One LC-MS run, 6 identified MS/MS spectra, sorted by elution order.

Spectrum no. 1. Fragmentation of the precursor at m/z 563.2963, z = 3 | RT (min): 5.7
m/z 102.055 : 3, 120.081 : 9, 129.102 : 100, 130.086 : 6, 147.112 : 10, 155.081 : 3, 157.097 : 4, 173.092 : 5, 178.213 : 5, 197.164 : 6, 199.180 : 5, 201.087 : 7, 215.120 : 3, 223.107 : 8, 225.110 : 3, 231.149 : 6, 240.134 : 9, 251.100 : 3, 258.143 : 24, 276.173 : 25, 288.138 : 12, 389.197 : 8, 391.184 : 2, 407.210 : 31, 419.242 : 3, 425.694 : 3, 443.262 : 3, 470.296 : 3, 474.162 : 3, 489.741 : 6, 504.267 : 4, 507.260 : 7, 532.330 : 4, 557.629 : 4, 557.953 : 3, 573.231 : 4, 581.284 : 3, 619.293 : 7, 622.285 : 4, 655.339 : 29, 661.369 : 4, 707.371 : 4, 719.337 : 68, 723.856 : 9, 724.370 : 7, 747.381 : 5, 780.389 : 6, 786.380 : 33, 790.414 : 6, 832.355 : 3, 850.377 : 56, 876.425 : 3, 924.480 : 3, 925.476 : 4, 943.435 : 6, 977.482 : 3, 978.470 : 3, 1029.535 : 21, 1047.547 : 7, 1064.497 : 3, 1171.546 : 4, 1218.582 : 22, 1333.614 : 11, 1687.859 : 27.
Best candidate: KLLDGPSTEKDLDEK (confidence 99%)
Matched intensity: 34%
Matched peaks:
| m/z | ion |
|---|---|
| 102.055 | immonium E |
| 129.102 | y1-H2O |
| 130.086 | y1-NH3 |
| 147.112 | y1 |
| 258.143 | y2-H2O |
| 391.184 | y3 |
| 470.296 | b4 |
| 504.267 | y4 |
| 557.629 | parent-NH3^3+ |
| 581.284 | y10^2+ |
| 619.293 | y5 |
| 723.856 | y13^2+ |
| 747.381 | y6 |
| 780.389 | y14^2+ |
| 876.425 | y7 |
| 924.480 | b9-NH3 |
| 925.476 | b9-NH3 iso1 |
| 977.482 | y8 |
| 1064.497 | y9 |
| 1218.582 | y11 |
| 1333.614 | y12 |

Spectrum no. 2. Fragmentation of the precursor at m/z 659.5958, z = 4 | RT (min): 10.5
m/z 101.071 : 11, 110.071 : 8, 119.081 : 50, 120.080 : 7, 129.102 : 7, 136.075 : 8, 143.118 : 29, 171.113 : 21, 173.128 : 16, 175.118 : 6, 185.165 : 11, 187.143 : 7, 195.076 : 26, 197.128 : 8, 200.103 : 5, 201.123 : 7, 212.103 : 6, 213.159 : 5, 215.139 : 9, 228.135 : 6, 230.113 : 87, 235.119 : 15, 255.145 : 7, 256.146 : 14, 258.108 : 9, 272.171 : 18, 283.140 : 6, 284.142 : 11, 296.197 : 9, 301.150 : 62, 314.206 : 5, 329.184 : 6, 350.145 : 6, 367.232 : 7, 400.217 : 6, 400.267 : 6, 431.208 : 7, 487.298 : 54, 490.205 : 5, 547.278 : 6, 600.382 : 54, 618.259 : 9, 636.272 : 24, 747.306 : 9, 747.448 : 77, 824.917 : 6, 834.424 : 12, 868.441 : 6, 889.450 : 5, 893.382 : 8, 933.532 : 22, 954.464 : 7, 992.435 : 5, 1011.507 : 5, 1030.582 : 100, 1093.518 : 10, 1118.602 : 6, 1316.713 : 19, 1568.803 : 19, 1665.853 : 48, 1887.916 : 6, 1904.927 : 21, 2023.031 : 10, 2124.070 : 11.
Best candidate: TQAVLTVQEPHDGTQPWFISKPR (confidence 99%)
Matched intensity: 78%
Matched peaks:
| m/z | ion |
|---|---|
| 101.071 | immonium Q |
| 110.071 | immonium H |
| 120.080 | immonium F |
| 143.118 | int. AV-CO |
| 171.113 | int. AV |
| 173.128 | int. TV-CO |
| 175.118 | y1 |
| 185.165 | int. VL-CO |
| 187.143 | int. LT-CO |
| 197.128 | int. LT-H2O |
| 200.103 | int. QA |
| 201.123 | int. TV |
| 212.103 | b2-H2O |
| 213.159 | int. VL |
| 215.139 | int. LT |
| 228.135 | int. VQ |
| 230.113 | b2 |
| 235.119 | int. PH |
| 255.145 | y2-NH3 |
| 258.108 | int. QE |
| 272.171 | y2 |
| 283.140 | b3-H2O |
| 296.197 | int. VLT-H2O |
| 301.150 | b3 |
| 314.206 | int. VLT |
| 329.184 | int. TVQ |
| 350.145 | int. PHD |
| 400.217 | b4 |
| 400.267 | y3 |
| 431.208 | int. PWF |
| 487.298 | y4 |
| 600.382 | y5 |
| 636.272 | int. PHDGTQ |
| 747.448 | y6 |
| 824.917 | y14-NH3^2+ |
| 933.532 | y7 |
| 1011.507 | y17^2+ |
| 1030.582 | y8 |
| 1316.713 | y11 |
| 1568.803 | y13 |
| 1665.853 | y14 |
| 1904.927 | y16-H2O |

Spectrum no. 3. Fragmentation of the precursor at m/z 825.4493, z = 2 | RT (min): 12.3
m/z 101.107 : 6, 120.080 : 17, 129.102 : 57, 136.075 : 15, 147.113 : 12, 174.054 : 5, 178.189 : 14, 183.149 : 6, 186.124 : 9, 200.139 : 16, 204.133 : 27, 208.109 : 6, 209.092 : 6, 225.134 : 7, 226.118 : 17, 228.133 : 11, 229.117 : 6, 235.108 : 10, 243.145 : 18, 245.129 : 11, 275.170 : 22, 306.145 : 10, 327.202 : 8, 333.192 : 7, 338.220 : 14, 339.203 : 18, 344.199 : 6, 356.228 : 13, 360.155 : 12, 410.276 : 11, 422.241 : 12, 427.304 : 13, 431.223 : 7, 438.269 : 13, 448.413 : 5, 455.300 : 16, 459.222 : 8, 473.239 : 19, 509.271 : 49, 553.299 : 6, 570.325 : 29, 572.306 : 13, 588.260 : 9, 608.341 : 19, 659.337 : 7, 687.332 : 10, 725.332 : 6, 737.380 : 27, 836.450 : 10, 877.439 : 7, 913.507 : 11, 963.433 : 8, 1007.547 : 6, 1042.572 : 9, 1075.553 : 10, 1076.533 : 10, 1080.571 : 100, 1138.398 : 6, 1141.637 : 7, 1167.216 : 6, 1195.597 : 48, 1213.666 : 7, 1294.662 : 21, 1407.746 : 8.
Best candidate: KNLVDPFVEVSFAGK (confidence 99%)
Matched intensity: 81%
Matched peaks:
| m/z | ion |
|---|---|
| 101.107 | a1 |
| 120.080 | immonium F |
| 129.102 | y1-H2O |
| 147.113 | y1 |
| 186.124 | y2-H2O |
| 200.139 | int. NL-CO |
| 204.133 | y2 |
| 225.134 | b2-H2O |
| 226.118 | b2-NH3 |
| 228.133 | int. NL |
| 229.117 | int. VE |
| 235.108 | int. SF |
| 243.145 | b2 |
| 245.129 | int. PF |
| 275.170 | y3 |
| 306.145 | int. SFA |
| 327.202 | int. NLV |
| 338.220 | b3-H2O |
| 339.203 | b3-NH3 |
| 344.199 | int. PFV |
| 356.228 | b3 |
| 360.155 | int. DPF |
| 422.241 | y4 |
| 427.304 | a4 |
| 438.269 | b4-NH3 |
| 455.300 | b4 |
| 459.222 | int. VDPF |
| 473.239 | int. PFVE |
| 509.271 | y5 |
| 553.299 | b5-NH3 |
| 570.325 | b5 |
| 572.306 | int. PFVEV |
| 608.341 | y6 |
| 659.337 | int. PFVEVS |
| 737.380 | y7 |
| 836.450 | y8 |
| 913.507 | b8 |
| 1080.571 | y10 |
| 1141.637 | b10 |
| 1195.597 | y11 |
| 1294.662 | y12 |
| 1407.746 | y13 |

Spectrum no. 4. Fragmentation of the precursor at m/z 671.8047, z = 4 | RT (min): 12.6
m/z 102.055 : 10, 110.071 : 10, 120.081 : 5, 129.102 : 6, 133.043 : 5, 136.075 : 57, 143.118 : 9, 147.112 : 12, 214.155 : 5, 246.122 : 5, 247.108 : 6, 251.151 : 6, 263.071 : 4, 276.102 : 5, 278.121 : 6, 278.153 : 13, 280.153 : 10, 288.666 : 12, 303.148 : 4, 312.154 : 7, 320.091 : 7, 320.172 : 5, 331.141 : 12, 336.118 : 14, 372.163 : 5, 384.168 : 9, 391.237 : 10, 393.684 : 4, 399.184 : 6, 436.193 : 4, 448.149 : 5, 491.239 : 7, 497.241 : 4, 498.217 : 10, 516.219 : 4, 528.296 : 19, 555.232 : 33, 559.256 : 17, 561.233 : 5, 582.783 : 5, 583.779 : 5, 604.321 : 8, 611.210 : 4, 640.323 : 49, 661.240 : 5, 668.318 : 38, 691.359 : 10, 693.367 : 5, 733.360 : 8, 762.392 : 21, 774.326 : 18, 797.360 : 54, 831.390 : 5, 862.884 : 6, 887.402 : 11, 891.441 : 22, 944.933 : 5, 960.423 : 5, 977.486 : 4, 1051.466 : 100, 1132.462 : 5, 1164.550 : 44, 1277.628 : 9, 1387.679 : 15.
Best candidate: M(ox)VHNGIEYGDM(ox)QLIC(cam)EAYHLMK (confidence 99%)
Matched intensity: 80%
Matched peaks:
| m/z | ion |
|---|---|
| 102.055 | immonium E |
| 110.071 | immonium H |
| 129.102 | y1-H2O |
| 133.043 | immonium C(cam) |
| 136.075 | immonium Y |
| 147.112 | y1 |
| 247.108 | b2 |
| 251.151 | int. HL |
| 263.071 | int. DM(ox) |
| 276.102 | int. M(ox)Q |
| 278.121 | b5^2+ |
| 278.153 | y2 |
| 320.091 | int. GDM(ox) |
| 320.172 | b3-CH4SO |
| 336.118 | int. YGD |
| 372.163 | int. AYH |
| 384.168 | b3 |
| 391.237 | y3 |
| 399.184 | b7^2+ |
| 448.149 | int. GDM(ox)Q |
| 491.239 | b5-CH4SO |
| 498.217 | b4 |
| 528.296 | y4 |
| 555.232 | b5 |
| 582.783 | y9^2+ |
| 604.321 | b6-CH4SO |
| 640.323 | a6 |
| 668.318 | b6 |
| 691.359 | y5 |
| 733.360 | b7-CH4SO |
| 762.392 | y6 |
| 797.360 | b7 |
| 862.884 | y14^2+ |
| 891.441 | y7 |
| 960.423 | b8 |
| 1051.466 | y8 |
| 1132.462 | b10 |
| 1164.550 | y9 |
| 1277.628 | y10 |
| 1387.679 | y11-H2O |

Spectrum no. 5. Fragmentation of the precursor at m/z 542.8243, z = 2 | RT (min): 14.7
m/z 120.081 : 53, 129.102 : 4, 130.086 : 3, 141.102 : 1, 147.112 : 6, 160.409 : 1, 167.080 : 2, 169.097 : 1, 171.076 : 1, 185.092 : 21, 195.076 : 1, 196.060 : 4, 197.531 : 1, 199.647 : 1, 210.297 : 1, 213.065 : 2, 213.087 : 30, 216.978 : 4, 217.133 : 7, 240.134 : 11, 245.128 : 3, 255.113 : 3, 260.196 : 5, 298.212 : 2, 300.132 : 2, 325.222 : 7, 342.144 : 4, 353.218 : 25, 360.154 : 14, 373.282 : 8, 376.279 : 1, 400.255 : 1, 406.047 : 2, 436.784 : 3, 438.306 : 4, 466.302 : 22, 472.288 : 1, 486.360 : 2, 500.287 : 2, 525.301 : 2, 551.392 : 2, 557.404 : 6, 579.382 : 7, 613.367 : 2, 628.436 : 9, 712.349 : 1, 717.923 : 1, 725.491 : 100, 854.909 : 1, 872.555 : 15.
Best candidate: DPFPAAIILK (confidence 99%)
Matched intensity: 87%
Matched peaks:
| m/z | ion |
|---|---|
| 120.081 | immonium F |
| 129.102 | y1-H2O |
| 130.086 | y1-NH3 |
| 141.102 | int. PA-CO |
| 147.112 | y1 |
| 169.097 | int. PA |
| 185.092 | a2 |
| 195.076 | b2-H2O |
| 213.087 | b2 |
| 217.133 | int. PF-CO |
| 240.134 | int. PAA |
| 245.128 | int. PF |
| 260.196 | y2 |
| 298.212 | int. AII |
| 342.144 | b3-H2O |
| 353.218 | int. PAAI |
| 360.154 | b3 |
| 373.282 | y3 |
| 436.784 | y8^2+ |
| 466.302 | int. PAAII |
| 486.360 | y4 |
| 557.404 | y5 |
| 579.382 | int. PAAIIL |
| 628.436 | y6 |
| 725.491 | y7 |
| 872.555 | y8 |

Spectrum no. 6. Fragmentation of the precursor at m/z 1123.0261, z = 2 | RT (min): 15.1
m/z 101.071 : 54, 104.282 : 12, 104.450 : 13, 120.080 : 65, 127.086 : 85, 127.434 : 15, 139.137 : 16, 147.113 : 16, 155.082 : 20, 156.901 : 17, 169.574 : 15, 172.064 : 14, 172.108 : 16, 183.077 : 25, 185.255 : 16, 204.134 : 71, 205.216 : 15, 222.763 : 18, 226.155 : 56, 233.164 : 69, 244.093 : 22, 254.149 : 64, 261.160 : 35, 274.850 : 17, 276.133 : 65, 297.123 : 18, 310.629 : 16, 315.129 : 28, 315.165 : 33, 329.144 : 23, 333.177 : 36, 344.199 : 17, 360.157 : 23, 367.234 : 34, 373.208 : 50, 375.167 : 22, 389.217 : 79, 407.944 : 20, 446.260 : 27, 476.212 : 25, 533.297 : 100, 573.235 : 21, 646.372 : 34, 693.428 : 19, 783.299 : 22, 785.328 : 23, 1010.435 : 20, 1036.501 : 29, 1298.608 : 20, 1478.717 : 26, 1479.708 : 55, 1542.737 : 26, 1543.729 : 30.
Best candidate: IFQAENPFDFM(ox)ENISLEGK (confidence 99%)
Matched intensity: 51%
Matched peaks:
| m/z | ion |
|---|---|
| 101.071 | immonium Q |
| 120.080 | immonium F |
| 147.113 | y1 |
| 204.134 | y2 |
| 233.164 | a2 |
| 261.160 | b2 |
| 315.129 | int. AEN |
| 315.165 | y3-H2O |
| 329.144 | int. QAE |
| 333.177 | y3 |
| 360.157 | int. PFD |
| 389.217 | b3 |
| 446.260 | y4 |
| 476.212 | int. FQAE |
| 533.297 | y5 |
| 646.372 | y6 |
| 783.299 | int. PFDFM(ox)E |
| 1036.501 | y9 |
| 1298.608 | y11 |
| 1478.717 | y13-CH4SO |
| 1542.737 | y13 |
| 1543.729 | y13 iso1 |

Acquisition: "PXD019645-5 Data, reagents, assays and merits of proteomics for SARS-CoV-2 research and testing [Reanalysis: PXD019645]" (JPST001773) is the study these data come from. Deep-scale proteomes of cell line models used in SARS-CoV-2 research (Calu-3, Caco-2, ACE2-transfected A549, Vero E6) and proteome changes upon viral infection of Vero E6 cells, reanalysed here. The digest was prepared with trypsin. The instrument in this experiment was Orbitrap Fusion Lumos.